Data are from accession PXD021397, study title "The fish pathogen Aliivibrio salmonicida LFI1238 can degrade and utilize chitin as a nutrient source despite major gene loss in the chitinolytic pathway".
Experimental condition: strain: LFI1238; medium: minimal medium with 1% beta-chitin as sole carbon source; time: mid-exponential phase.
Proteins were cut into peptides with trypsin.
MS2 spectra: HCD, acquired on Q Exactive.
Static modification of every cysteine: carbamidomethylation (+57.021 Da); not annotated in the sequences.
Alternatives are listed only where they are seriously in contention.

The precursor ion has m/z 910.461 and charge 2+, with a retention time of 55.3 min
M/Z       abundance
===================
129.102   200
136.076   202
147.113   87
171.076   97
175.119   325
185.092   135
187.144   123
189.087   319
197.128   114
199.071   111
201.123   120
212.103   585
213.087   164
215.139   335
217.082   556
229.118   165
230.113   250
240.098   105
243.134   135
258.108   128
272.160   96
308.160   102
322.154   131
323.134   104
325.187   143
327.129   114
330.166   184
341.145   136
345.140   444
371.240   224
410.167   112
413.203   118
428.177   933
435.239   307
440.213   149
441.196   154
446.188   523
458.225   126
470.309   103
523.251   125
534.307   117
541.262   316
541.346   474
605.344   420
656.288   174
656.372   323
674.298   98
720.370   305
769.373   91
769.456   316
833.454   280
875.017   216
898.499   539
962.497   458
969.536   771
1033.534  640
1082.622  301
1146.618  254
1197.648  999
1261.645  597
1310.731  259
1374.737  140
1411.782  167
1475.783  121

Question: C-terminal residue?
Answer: Residue: arginine (R).

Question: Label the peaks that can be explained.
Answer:
  175.12 y1
  187.14 internal TI-CO
  189.09 a2
  197.13 internal TI-H2O
  199.07 b2-H2O
  201.12 internal ID-CO
  212.10 internal QT-H2O
  215.14 internal TI
  217.08 b2
  229.12 internal ID
  230.11 internal QT
  240.10 internal EQ-H2O
  243.13 internal EL
  258.11 internal EQ
  322.15 y2
  327.13 b3-H2O
  330.17 internal TID
  345.14 b3
  371.24 y3-CH4SO
  428.18 b4-H2O
  435.24 y3
  446.19 b4
  458.23 internal QTID
  470.31 y4-CH4SO
  534.31 y4
  541.26 b5-H2O
  541.35 y5-CH4SO
  605.34 y5
  656.29 b6-H2O
  656.37 y6-CH4SO
  674.30 b6
  720.37 y6
  769.37 b7-H2O
  769.46 y7-CH4SO
  833.45 y7
  898.50 y8-CH4SO
  962.50 y8
  969.54 y9-CH4SO
  1033.53 y9
  1082.62 y10-CH4SO
  1146.62 y10
  1197.65 y11-CH4SO
  1261.65 y11
  1310.73 y12-CH4SO
  1374.74 y12
  1411.78 y13-CH4SO
  1475.78 y13

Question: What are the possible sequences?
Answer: SEQTIDLAELDAVLM[Oxidation]R (prob. 99%)